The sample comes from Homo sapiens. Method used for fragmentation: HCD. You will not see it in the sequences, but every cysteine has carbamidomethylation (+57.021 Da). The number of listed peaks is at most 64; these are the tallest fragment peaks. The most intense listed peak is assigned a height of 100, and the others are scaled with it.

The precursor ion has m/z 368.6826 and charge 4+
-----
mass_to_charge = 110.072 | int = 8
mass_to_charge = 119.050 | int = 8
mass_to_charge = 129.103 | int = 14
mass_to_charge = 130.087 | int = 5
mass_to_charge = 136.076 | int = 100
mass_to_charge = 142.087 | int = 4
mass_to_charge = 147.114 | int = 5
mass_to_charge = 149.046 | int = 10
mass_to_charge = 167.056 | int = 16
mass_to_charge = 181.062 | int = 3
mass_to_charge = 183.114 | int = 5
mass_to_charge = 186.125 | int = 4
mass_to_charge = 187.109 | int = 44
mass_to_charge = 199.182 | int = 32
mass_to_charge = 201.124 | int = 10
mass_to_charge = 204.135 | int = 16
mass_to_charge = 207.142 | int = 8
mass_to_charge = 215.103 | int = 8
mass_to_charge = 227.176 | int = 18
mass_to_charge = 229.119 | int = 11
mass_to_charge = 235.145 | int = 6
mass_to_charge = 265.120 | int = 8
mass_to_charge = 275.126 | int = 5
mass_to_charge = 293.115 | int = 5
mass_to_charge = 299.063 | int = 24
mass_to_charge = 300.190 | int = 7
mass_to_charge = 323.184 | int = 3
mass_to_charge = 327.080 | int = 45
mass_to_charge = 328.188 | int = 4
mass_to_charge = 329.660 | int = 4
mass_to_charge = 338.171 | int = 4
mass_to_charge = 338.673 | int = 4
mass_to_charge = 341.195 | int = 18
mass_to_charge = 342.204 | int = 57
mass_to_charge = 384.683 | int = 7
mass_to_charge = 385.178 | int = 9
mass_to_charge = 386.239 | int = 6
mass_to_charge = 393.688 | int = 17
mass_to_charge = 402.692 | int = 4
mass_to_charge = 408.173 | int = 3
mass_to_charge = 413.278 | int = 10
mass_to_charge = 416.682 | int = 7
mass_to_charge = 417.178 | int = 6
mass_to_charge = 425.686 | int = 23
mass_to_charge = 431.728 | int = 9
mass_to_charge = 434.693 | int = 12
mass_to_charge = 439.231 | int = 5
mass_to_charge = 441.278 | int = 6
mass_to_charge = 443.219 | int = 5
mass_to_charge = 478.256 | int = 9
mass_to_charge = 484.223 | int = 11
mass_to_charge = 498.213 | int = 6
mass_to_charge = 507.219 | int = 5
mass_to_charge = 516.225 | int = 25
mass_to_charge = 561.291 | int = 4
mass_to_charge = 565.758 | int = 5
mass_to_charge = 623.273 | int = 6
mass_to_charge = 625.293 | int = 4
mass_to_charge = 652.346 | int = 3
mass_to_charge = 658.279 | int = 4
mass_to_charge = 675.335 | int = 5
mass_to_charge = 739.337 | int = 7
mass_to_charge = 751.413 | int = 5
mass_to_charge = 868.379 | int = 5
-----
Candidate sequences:
1) ILDVYENM[Oxidation]HHGK | 0.99
Modified residues: oxidation on M8 | Calculated mass: 1470.6925 Da | Error: +5.9 ppm | Species: Homo sapiens | Measured neutral mass: 1470.701 Da
Peak labels: 110.07 = imm(H), 129.10 = y_1-H2O, 130.09 = y_1-NH3, 136.08 = imm(Y), 147.11 = y_1, 186.13 = y_2-H2O, 187.11 = y_2-NH3, 199.18 = a_2, 201.12 = int. LD-CO, 204.14 = y_2, 215.10 = int. DV, 227.18 = b_2, 229.12 = int. LD, 265.12 = int. YE-CO, 275.13 = int. HH, 293.12 = int. YE, 323.18 = y_3-H2O, 328.19 = int. LDV, 341.20 = y_3, 342.20 = b_3, 402.69 = y_7-CH4SO(2+), 413.28 = a_4, 425.69 = y_7-H2O(2+), 434.69 = y_7(2+), 441.28 = b_4, 478.26 = y_4, 484.22 = y_8-CH4SO(2+), 507.22 = y_8-H2O(2+), 516.23 = y_8(2+), 561.29 = y_5-CH4SO, 565.76 = y_9(2+), 623.27 = y_10(2+), 625.29 = y_5, 675.34 = y_6-CH4SO, 739.34 = y_6, 868.38 = y_7